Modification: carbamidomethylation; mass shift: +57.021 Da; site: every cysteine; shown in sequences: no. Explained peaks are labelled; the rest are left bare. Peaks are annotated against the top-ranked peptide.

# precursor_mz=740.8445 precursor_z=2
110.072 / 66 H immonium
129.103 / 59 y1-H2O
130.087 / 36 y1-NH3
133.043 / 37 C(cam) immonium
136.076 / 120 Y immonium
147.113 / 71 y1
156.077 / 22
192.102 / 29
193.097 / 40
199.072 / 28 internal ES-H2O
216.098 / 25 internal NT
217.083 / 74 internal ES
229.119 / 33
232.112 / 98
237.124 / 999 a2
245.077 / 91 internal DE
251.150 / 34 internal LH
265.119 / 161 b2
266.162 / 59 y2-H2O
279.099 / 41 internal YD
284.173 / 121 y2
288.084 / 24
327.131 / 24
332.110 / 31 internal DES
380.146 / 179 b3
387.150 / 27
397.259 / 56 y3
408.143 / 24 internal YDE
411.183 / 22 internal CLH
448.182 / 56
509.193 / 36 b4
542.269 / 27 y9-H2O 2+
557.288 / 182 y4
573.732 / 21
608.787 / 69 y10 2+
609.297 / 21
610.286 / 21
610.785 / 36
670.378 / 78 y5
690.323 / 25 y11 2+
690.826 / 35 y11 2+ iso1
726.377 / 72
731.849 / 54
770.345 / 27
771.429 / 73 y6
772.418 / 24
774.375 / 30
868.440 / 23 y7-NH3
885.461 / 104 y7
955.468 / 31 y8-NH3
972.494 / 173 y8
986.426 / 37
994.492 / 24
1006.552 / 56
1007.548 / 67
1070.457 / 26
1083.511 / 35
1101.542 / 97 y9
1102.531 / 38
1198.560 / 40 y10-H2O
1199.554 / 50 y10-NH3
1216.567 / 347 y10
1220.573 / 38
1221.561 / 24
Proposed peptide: TYDESNTICLHK 99%
PTMs: only the fixed ones; Molecular formula: C62H97N17O23S; Mass error: +5.4 ppm; Intensity explained: 79%; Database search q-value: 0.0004; From protein: Coactosin-like protein (NEMVEDRAFT_v1g170922, A7SI89); Residues: 31-42; Taxon: Nematostella vectensis; Measured neutral mass: 1479.674 Da; Peptide ends: one end was not made by the enzyme; Order not fixed by the main ion series: none

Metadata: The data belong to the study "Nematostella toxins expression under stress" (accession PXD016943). Source organism: Nematostella vectensis. Recorded for this sample: material: whole polyps (3 females pooled); strain: North Carolina population; treatment: control (20 °C, normal conditions). Proteolysis was carried out with trypsin. MS/MS on Q Exactive, fragmentation by HCD.